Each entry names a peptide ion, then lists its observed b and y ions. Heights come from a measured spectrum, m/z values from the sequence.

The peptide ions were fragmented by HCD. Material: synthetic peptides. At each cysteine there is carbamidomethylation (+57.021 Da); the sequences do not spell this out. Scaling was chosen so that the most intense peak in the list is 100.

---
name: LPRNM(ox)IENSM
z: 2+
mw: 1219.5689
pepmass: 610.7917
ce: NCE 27
mz_array: [150.06,237.09,314.67,351.13,367.25,371.21,435.73,492.75,536.27,554.25,628.32,741.41,870.45,984.49,1010.44,1071.53,1107.49]
intensity_array: [28.3,71.3,7.5,24.9,9.9,12.5,24.1,42.5,67.0,30.3,25.9,53.0,100.0,71.7,10.8,27.9,15.7]
ion: ["y1","y2","b5²⁺","y3","b3","b6²⁺","b7²⁺","b8²⁺","b9²⁺","y9²⁺","b5","b6","b7","b8","y8","b9","y9"]

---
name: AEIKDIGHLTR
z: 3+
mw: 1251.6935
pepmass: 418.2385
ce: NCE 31
mz_array: [175.12,201.09,263.66,276.17,292.17,348.71,389.25,406.22,432.73,470.27,526.31,526.81,557.29,583.33,591.34,696.42,727.40,811.44,939.54]
intensity_array: [35.6,45.7,43.3,28.8,24.4,25.5,66.4,37.7,4.5,100.0,19.7,40.6,11.7,56.5,4.3,33.4,10.0,69.1,10.0]
ion: ["y1","b2","y4²⁺","y2","y5²⁺","y6²⁺","y3","y7²⁺","b8²⁺","y8²⁺","y4","y9²⁺","b5","y5","y10²⁺","y6","b7","y7","y8"]

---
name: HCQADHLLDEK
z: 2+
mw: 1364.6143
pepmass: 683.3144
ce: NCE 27
mz_array: [147.11,276.16,298.10,375.14,391.18,431.68,488.23,497.19,504.27,545.74,610.26,612.22,614.78,617.35,749.28,754.41,862.36,940.47,975.45,1068.53,1090.47,1219.52,1228.56]
intensity_array: [20.9,76.1,78.8,20.0,48.9,18.0,16.0,8.6,34.3,87.3,79.9,69.1,100.0,9.5,21.8,51.0,40.6,31.3,32.6,68.6,94.4,8.1,66.5]
ion: ["y1","y2","b2","b6²⁺","y3","b7²⁺","b8²⁺","b4","y4","b9²⁺","b10²⁺","b5","y10²⁺","y5","b6","y6","b7","y8","b8","y9","b9","b10","y10"]

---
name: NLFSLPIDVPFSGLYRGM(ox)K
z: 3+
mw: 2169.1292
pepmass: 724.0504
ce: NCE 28
mz_array: [147.11,228.13,375.20,462.23,586.30,635.83,670.33,693.35,749.89,798.42,840.44,854.96,898.47,927.47,972.01,1074.54,1171.59,1270.66,1385.69,1595.83]
intensity_array: [1.2,14.2,16.9,5.7,5.8,8.6,2.0,6.5,1.6,100.0,3.0,13.0,32.6,3.7,32.2,2.1,34.0,2.9,3.8,1.8]
ion: ["y1","b2","b3","b4","y10²⁺","y11²⁺","y5","y12²⁺","y13²⁺","y14²⁺","y7","y15²⁺","y16²⁺","y8","y17²⁺","y9","y10","y11","y12","y14"]

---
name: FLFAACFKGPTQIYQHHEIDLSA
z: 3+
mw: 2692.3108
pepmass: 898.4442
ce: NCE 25
mz_array: [177.09,261.16,290.17,405.20,408.23,479.27,550.30,570.29,684.84,710.33,727.36,741.38,784.38,854.92,857.40,918.97,921.44,985.50,992.50,1024.00,1042.52,1049.50,1072.52,1088.53,1108.03,1143.55,1145.07,1202.58,1212.56,1217.09,1259.12,1453.71]
intensity_array: [54.1,100.0,8.8,3.9,41.7,18.1,15.5,2.9,3.2,12.3,2.4,4.0,9.9,17.0,11.8,6.5,9.6,4.4,15.9,4.0,4.0,4.4,60.9,13.1,55.6,58.5,36.6,42.0,12.7,93.7,33.8,7.7]
ion: ["y2","b2","y3","y4","b3","b4","b5","b10²⁺","b12²⁺","b6","y12²⁺","b13²⁺","y7","y15²⁺","b7","y16²⁺","y8","b8","y17²⁺","b17²⁺","b9","y9","y18²⁺","b18²⁺","y19²⁺","y20²⁺","b19²⁺","b20²⁺","y10","y21²⁺","b21²⁺","y12"]

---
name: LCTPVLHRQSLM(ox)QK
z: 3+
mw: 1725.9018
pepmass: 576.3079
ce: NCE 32
mz_array: [147.11,274.12,275.17,375.17,422.21,453.74,522.27,578.82,628.35,676.88,727.40,807.42,1043.54,1156.63]
intensity_array: [23.5,36.2,4.2,3.5,4.4,3.9,11.7,16.5,4.4,100.0,87.4,33.5,5.5,4.2]
ion: ["y1","b2","y2","b3","y3","y7²⁺","y8²⁺","y9²⁺","y10²⁺","y11²⁺","y12²⁺","y13²⁺","y8","y9"]